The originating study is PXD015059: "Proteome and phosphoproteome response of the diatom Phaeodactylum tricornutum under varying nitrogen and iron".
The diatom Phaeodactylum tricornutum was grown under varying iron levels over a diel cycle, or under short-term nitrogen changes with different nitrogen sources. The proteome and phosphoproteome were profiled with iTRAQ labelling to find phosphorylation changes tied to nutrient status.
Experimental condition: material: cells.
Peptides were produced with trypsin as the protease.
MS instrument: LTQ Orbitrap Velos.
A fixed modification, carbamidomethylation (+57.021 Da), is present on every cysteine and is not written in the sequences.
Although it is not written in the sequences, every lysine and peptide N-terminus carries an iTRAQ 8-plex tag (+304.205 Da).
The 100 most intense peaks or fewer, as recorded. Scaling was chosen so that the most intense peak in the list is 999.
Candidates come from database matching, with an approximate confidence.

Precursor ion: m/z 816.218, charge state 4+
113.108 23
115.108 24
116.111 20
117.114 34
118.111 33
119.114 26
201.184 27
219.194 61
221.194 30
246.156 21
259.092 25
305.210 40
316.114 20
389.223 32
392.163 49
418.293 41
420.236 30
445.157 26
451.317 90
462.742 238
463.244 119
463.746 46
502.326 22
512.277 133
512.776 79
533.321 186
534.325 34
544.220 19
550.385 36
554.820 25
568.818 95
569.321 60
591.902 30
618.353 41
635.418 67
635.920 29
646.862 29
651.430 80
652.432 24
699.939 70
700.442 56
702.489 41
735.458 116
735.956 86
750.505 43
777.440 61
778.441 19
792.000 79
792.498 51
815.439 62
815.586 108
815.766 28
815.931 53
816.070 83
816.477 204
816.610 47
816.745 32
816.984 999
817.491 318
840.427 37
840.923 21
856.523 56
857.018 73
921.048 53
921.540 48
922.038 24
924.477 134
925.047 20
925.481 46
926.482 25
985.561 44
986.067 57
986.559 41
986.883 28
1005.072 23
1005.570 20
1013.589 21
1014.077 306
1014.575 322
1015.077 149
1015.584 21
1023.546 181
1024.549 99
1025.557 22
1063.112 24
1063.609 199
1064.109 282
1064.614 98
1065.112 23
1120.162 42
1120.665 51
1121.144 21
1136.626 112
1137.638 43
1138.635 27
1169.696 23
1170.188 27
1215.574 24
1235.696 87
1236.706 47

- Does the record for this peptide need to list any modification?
  Yes, the peptide has oxidation on M5.

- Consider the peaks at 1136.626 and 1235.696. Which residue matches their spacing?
  Subtraction gives 99.070, which matches the residue mass of valine (V) (99.068).

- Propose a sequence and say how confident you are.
  DIPFM[+15.9949]VIVGEEELAESKVTVK
Certainty: very strong, 99%
Runners-up: none close

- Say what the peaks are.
  reporter ion: 113.108
reporter ion: 115.108
reporter ion: 116.111
reporter ion: 117.114
reporter ion: 118.111
reporter ion: 119.114
internal EE: 259.092
whole tag: 305.210
internal GEE: 316.114
internal PFM[+15.9949]: 392.163
b1: 420.236
internal GEEE: 445.157
y1: 451.317
b2: 533.321
b2 M+1: 534.325
y2: 550.385
y5++: 591.902
y6++: 635.418
y6++ M+1: 635.920
y3: 651.430
y3 M+1: 652.432
y7++: 699.939
y7++ M+1: 700.442
y8++: 735.458
y8++ M+1: 735.956
y4: 750.505
b4: 777.440
b4 M+1: 778.441
y9++: 792.000
y9++ M+1: 792.498
y10++: 856.523
y10++ M+1: 857.018
y11++: 921.048
b5: 924.477
b5 M+1: 925.481
b5 M+2: 926.482
y12++: 985.561
y12++ M+1: 986.067
y13-H2O++: 1005.072
y13-H2O++ M+1: 1005.570
y13++: 1014.077
y13++ M+1: 1014.575
y13++ M+2: 1015.077
y13++ M+3: 1015.584
b6: 1023.546
b6 M+1: 1024.549
b6 M+2: 1025.557
y14++: 1063.609
y14++ M+1: 1064.109
y14++ M+2: 1064.614
y14++ M+3: 1065.112
b7: 1136.626
b7 M+1: 1137.638
b7 M+2: 1138.635
b8: 1235.696
b8 M+1: 1236.706

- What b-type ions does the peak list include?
  b1, b2, b4, b5, b6, b7 and b8.

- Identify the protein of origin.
  Histidine--tRNA ligase, cytoplasmic (PTTT1_LOCUS33023, A0A8J9T006), residues 398 to 418.

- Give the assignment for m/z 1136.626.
  Assignment for m/z 1136.626: b7, i.e. the first 7 residues (DIPFMVI), charge 1+.